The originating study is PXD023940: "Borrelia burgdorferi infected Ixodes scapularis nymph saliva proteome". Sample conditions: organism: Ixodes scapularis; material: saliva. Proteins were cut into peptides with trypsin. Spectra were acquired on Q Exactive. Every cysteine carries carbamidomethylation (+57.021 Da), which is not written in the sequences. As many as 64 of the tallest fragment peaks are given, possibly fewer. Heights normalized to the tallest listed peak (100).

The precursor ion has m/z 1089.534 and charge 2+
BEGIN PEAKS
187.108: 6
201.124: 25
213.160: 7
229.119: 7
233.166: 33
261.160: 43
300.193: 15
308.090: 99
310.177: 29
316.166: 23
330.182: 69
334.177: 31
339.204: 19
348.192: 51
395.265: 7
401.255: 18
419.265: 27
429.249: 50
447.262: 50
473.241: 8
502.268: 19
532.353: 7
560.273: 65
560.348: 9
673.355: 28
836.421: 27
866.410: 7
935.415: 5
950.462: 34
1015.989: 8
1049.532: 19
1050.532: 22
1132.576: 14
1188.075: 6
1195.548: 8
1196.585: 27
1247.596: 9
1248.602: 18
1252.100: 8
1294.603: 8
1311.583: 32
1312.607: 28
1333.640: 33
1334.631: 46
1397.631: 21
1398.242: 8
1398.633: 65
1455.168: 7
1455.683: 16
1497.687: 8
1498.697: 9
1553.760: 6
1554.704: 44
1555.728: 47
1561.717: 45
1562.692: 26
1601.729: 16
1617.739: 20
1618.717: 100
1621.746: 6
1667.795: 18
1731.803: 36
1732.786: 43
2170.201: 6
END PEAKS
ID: IFSVLGYSN[+0.9840]M[+15.9949]VNYISYYK, probability 0.90
Species: Ixodes scapularis | Neutral mass: 2177.053 Da
Assigned peaks:
* 187.108 = int. SV
* 201.124 = int. IS
* 213.160 = int. VL
* 233.166 = a2+
* 261.160 = b2+
* 300.193 = int. SVL
* 310.177 = y2+
* 316.166 = int. FSV-H2O
* 330.182 = b3-H2O+
* 334.177 = int. FSV
* 348.192 = b3+
* 419.265 = a4+
* 429.249 = b4-H2O+
* 447.262 = b4+
* 473.241 = y3+
* 532.353 = a5+
* 560.273 = y4+
* 560.348 = b5+
* 673.355 = y5+
* 836.421 = y6+
* 866.410 = y14++
* 950.462 = y7+
* 1049.532 = y8+
* 1050.532 = y8+ iso1
* 1132.576 = y9-CH4SO+
* 1196.585 = y9+
* 1247.596 = y10-CH4SO+
* 1311.583 = y10+
* 1334.631 = y11-CH4SO+
* 1398.633 = y11+
* 1497.687 = y12-CH4SO+
* 1498.697 = y12-CH4SO+ iso1
* 1618.717 = y13+
* 1667.795 = y14-CH4SO+
* 1731.803 = y14+